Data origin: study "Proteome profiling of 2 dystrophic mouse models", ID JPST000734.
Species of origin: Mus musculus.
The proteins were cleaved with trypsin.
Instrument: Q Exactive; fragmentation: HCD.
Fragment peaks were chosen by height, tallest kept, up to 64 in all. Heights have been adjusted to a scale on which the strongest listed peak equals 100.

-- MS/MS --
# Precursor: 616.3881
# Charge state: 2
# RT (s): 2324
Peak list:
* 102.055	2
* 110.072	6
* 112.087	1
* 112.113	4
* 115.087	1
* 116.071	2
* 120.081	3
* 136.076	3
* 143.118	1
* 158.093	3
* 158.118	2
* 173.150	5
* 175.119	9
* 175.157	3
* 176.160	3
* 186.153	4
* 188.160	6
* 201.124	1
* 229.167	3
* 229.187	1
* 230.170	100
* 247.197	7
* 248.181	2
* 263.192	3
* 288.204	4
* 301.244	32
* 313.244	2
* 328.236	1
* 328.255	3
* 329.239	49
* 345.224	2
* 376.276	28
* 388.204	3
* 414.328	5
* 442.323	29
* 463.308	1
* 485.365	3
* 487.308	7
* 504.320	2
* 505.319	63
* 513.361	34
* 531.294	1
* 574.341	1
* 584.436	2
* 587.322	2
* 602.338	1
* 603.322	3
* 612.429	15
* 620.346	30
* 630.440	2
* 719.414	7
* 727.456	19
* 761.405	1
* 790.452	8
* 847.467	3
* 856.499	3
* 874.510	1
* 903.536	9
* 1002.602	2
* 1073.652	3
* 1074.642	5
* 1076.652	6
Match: [+229.1629]-VIAVN[+0.9840]EK[+229.1629] (99%)
Mods: a TMT 6/10/11-plex tag on the N-terminus, deamidation on N5 and a TMT 6/10/11-plex tag on K7 | Explained intensity: 79% | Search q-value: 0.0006
Fragment matches:
  230.17 cleaved tag
  505.32 y2
  329.24 b1
  513.36 b3
  301.24 a1
  620.35 y3
  442.32 b2
  376.28 y1
  727.46 b5
  612.43 b4
  903.54 y6
  790.45 y5
  719.41 y4
  487.31 y2-H2O
  414.33 a2
  603.32 y3-NH3
  856.50 b6
  485.37 a3
  102.06 E immonium
  584.44 a4
  602.34 y3-H2O